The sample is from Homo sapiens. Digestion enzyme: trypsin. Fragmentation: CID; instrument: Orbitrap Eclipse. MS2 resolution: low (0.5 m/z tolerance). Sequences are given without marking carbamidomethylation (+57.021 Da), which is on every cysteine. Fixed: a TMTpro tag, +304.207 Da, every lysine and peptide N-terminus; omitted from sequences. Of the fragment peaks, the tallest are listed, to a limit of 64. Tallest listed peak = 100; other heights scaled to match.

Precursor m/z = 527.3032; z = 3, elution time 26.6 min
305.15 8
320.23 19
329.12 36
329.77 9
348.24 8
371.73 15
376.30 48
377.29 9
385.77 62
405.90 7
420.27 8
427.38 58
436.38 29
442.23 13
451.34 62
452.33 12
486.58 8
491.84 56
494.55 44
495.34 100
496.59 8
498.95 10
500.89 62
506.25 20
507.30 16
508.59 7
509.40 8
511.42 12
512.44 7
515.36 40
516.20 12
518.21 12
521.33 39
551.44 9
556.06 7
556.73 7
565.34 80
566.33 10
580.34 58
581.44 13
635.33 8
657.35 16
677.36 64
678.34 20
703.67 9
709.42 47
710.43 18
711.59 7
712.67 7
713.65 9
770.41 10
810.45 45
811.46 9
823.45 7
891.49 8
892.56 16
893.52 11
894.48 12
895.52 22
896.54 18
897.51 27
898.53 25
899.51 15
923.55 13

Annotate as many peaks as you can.
451.34 (y1), 580.34 (y2), 709.42 (y3), 810.45 (y4), 405.90 (y4++), 923.55 (y5), 442.23 (b1), 657.35 (b3), 329.12 (b3++), 770.41 (b4), 385.77 (b4++), 436.38 (b5++), 500.89 (b6++), 565.34 (b7++), 521.33 (p-H2O+++), 452.33 (y1 M+1), 581.44 (y2 M+1), 710.43 (y3 M+1), 811.46 (y4 M+1)

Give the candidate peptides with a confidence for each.
HSQLTEEK (secure, 99%)